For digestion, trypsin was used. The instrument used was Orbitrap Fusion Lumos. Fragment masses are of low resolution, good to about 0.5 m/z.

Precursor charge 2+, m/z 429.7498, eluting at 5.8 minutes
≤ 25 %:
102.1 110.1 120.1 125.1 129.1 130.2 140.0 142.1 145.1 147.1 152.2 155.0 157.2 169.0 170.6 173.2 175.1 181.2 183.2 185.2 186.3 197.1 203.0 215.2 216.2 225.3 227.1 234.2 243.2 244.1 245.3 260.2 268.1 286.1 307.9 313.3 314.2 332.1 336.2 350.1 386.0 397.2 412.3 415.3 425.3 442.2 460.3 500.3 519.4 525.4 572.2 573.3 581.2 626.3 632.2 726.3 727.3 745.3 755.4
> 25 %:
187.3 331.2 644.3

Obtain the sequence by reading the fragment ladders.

Precursor: m/z 429.7498; charge: 2+; neutral mass: 857.485 Da.

The y ions, taken from the C-terminus, build up from water plus a proton (19.018):
y1 147.1: +128.1 = K/Q
y2 234.2: +87.1 = S
y3 331.2: +97.0 = P
y4 460.3: +129.1 = E
y5 573.3: +113.0 = L/I
y6 644.3: +71.0 = A
y7 745.3: +101.0 = T
Going from the last y ion to the whole peptide (MH+): 113.2 = L/I

From a start of one proton (1.007), the b ions read from the N-terminal end:
b2 215.2: +214.2 = a gap that may be D + V, or L/I + T (this step gives no order)
b3 286.1: +70.9 = A

The match is LTALEPSK (calculated mass 857.486 Da). Caveat: nothing in these steps tells L from I or K from Q.

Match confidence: 0.99
Peak identities: 129.1 y1-H2O, 147.1 y1, 187.3 a2, 197.1 b2-H2O, 215.2 b2, 234.2 y2, 268.1 b3-H2O, 286.1 b3, 331.2 y3, 442.2 y4-H2O, 460.3 y4, 573.3 y5, 626.3 y6-H2O, 644.3 y6, 727.3 y7-H2O, 745.3 y7